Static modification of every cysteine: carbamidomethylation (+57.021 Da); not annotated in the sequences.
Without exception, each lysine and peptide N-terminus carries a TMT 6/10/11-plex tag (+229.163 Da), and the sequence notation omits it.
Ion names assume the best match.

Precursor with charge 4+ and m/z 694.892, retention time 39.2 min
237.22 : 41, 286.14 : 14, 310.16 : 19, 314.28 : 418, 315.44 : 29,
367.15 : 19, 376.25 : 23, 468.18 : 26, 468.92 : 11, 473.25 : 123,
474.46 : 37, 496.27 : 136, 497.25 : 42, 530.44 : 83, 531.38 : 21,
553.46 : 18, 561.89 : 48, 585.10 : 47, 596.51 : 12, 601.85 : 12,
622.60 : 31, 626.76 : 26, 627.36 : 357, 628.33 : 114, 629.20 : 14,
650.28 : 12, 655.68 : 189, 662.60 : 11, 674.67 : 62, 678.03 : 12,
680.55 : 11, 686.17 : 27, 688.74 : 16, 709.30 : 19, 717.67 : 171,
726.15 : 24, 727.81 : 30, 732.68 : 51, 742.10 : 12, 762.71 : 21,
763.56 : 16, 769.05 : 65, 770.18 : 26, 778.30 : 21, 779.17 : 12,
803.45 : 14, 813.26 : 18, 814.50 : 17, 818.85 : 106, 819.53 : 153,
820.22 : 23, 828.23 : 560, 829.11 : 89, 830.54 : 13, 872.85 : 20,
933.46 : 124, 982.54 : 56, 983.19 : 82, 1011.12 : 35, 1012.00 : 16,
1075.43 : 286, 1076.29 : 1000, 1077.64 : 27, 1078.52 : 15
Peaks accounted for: [(376.25, "y1+ +K"), (473.25, "y2+ +P"), (237.22, "y2++"), (530.44, "y3+ +G"), (627.36, "y4+ +P"), (314.28, "y4++"), (561.89, "y9++"), (727.81, "b11++"), (778.30, "b12++ +T"), (828.23, "b13++ +V"), (933.46, "b15++ +PL"), (982.54, "b16++ +V"), (1011.12, "b17++ +G"), (1075.43, "b18++ +E"), (818.85, "b13-H2O++"), (531.38, "y3+ 13C"), (628.33, "y4+ 13C")]
ID: CPGPIITYHSVTVPLVGEPGPK - confident
Matched intensity: 47%; Bonds covered: 10 of 21; From protein: Vacuolar protein sorting-associated protein 72 homolog (VPS72, Q15906); Position in protein: 207-228; Taxon: Homo sapiens; Order taken from the database: C1-V11, P14-L15

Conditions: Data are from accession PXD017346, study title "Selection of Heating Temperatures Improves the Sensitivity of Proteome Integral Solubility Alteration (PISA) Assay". Species sampled: Homo sapiens. Recorded for this sample: material: cell line lysate. Digestion enzyme: trypsin. The instrument in this experiment was Orbitrap Fusion; ions were fragmented by CID. Fragment m/z values are accurate only to about 0.5.